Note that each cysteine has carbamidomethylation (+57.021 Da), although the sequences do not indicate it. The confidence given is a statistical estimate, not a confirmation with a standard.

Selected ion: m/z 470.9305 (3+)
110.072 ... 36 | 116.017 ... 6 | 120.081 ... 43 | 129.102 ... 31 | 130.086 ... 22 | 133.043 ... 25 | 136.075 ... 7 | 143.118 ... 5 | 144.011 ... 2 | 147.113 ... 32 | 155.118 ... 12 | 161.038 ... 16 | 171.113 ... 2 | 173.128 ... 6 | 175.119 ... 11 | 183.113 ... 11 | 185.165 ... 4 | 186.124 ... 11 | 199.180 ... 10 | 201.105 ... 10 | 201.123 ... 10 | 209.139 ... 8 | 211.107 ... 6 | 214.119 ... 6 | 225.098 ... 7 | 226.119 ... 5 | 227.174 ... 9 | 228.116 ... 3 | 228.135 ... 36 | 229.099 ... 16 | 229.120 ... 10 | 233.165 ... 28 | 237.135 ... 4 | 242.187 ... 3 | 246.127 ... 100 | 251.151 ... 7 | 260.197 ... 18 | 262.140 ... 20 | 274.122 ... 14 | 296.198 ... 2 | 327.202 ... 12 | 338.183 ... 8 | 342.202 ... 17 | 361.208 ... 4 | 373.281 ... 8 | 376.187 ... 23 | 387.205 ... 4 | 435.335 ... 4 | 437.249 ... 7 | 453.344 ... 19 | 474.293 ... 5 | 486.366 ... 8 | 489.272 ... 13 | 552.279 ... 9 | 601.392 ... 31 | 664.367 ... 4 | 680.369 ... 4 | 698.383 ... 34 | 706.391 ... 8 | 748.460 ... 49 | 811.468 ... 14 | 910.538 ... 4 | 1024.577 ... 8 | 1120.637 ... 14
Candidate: CILNVLHSLVDK (prob. 0.99)
Modified residues: only the fixed ones; Molecular formula: C62H107N17O18S; Mass error: -0.3 ppm; Intensity explained: 43%; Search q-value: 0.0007; Residues the ladder does not order: C1-I2, H7-S8
Interpreted peaks: 110.072 is H immonium | 129.102 is y1-H2O | 130.086 is y1-NH3 | 133.043 is a1 | 147.113 is y1 | 246.127 is a2 | 262.140 is y2 | 274.122 is b2 | 327.202 is internal LNV | 338.183 is internal LHS | 361.208 is y3 | 387.205 is b3 | 437.249 is internal VLHS | 474.293 is y4 | 680.369 is y6-H2O | 698.383 is y6 | 811.468 is y7 | 910.538 is y8 | 1024.577 is y9 | 1120.637 is y10-NH3

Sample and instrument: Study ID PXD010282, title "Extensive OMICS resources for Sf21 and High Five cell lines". Organisms in this study: Spodoptera frugiperda and Trichoplusia ni. The sample: strain: Sf21; material: cells; extract: tryptic peptides, high pH reversed-phase prefractionated; method: MaxQuant Andromeda peak list, HCD FTMS. Proteins were proteolysed with trypsin. Where isotope peaks gave a fragment's charge, it was converted to its singly charged m/z.